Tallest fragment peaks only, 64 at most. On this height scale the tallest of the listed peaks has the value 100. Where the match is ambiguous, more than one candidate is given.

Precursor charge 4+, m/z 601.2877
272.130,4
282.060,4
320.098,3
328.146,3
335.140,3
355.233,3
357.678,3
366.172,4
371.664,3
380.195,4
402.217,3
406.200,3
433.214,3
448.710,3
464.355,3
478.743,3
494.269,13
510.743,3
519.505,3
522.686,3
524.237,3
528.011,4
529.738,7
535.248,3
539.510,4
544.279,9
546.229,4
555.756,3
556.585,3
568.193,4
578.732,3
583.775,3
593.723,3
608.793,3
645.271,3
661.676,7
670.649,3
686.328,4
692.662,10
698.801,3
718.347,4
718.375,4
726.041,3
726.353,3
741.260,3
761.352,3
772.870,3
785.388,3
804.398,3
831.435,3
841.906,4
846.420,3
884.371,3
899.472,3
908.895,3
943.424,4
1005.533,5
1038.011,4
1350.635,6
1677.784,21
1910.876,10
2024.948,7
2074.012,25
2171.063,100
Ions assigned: 1005.533 (y8+), 726.353 (y12++), 1677.784 (y14+ +PE), 2074.012 (y18+), 2171.063 (y19+ +P), 402.217 (y6-NH3++)
Peptide candidates:
* C[+57.0215]APPGNKPETSEENAC[+57.0215]RPFLK | strong, 90%
Modified residues: carbamidomethylation on C1 and carbamidomethylation on C16 | Molecular formula: C101H160N30O34S2 | Mass error: +2.6 ppm | Backbone bonds with an ion: 5 of 20 | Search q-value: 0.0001 | Protein: Type-5 uracil-DNA glycosylase (CCNA_01618, A0A0H3C7W0) | Protein positions: 120-140 | Species: Caulobacter vibrioides | Neutral mass: 2401.122 Da | Order not fixed by the main ion series: C1-A2, P4-K7, P8-E9, T10-E13, N14-K21

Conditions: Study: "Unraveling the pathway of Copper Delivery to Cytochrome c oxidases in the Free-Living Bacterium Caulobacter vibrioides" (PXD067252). Material from Caulobacter vibrioides NA1000 was analysed. Sample details: strain: NA1000; material: whole cells. Digestion of the proteins employed trypsin. Tandem mass spectra were obtained on timsTOF Pro.